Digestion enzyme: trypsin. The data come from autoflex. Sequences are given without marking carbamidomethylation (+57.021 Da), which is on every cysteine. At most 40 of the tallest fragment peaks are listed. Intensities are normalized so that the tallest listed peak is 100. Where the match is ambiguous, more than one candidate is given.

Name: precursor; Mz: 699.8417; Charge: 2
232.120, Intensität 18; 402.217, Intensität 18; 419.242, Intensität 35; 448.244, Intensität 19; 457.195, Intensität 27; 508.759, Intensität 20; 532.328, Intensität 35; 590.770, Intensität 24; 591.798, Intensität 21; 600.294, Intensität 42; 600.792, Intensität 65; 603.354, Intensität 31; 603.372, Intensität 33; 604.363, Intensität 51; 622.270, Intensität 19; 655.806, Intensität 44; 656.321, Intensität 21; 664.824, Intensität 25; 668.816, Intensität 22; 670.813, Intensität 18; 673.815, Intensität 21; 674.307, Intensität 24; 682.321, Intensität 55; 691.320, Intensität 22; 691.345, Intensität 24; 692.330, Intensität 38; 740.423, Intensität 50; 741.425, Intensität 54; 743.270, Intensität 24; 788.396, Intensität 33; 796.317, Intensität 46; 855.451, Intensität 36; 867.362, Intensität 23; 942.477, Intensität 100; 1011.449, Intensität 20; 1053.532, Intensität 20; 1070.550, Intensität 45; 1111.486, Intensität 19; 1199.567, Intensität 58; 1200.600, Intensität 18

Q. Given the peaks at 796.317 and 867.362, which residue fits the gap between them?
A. Gap of 71.045 observed, consistent with residue mass 71.037 for alanine (A).

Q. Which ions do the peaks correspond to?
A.
- y3-NH3, 402.217
- y3, 419.242
- b4, 457.195
- y4, 532.328
- y10²⁺, 600.294
- y5, 603.372
- y11-NH3²⁺, 655.806
- prec-NH3²⁺, 691.320
- y6, 740.423
- b7, 796.317
- y7, 855.451
- b8, 867.362
- y8, 942.477
- y9-NH3, 1053.532
- y9, 1070.550
- b10, 1111.486
- y10, 1199.567

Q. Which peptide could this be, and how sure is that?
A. AQEQSDHALMLR
Confidence in the match: 99%

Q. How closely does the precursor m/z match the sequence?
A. Theoretical m/z 699.8434; mass error -2.4 ppm.

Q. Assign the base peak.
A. The peak at m/z 942.477 comes from y8, that is, the last 8 residues (SDHALMLR), charge 1+.

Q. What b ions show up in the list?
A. b4, b7, b8 and b10.